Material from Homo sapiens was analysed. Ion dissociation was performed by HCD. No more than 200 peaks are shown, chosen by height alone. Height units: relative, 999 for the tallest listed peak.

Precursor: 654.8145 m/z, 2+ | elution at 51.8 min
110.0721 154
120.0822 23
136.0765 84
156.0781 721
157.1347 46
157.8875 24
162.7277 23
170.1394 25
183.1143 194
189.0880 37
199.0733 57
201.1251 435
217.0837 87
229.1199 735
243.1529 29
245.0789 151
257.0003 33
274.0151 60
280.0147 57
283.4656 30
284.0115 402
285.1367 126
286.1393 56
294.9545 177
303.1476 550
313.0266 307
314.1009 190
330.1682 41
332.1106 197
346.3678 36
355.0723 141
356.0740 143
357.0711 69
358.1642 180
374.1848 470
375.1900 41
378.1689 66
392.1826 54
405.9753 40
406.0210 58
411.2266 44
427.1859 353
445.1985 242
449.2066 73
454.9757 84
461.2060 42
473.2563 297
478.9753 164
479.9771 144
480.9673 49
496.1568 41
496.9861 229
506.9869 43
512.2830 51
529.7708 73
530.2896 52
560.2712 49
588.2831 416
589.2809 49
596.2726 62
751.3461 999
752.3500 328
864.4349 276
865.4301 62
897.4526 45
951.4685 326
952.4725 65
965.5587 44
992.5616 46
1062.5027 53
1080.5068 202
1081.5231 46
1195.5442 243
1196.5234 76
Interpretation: LDESIYDVAFH
Match confidence: 99%
Could also be: none
PTMs: none; Elemental formula: C60H85N13O20; Calculated mass: 1307.6034 Da; Intensity explained: 71%; Bond coverage: 10 of 10; Source protein: Striatin-3 (STRN3, Q13033); Residues: 768-778; Neutral mass: 1307.614 Da; Order taken from the database: none
Peak identities: 110.0721: immonium H; 120.0822: immonium F; 136.0765: immonium Y; 156.0781: y1; 189.0880: int(ES-CO); 199.0733: int(ES-H2O); 201.1251: a2; 217.0837: int(ES); 229.1199: b2; 245.0789: int(DE); 285.1367: y2-H2O; 286.1393: y2-H2O M+1; 303.1476: y2; 314.1009: int(DES-H2O); 330.1682: a3; 332.1106: int(DES); 358.1642: b3; 374.1848: y3; 375.1900: y3 M+1; 378.1689: int(YDV); 392.1826: int(IYD); 427.1859: b4-H2O; 445.1985: b4; 449.2066: int(YDVA); 473.2563: y4; 588.2831: y5; 589.2809: y5 M+1; 751.3461: y6; 752.3500: y6 M+1; 864.4349: y7; 951.4685: y8; 952.4725: y8 M+1; 1062.5027: y9-H2O; 1080.5068: y9; 1195.5442: y10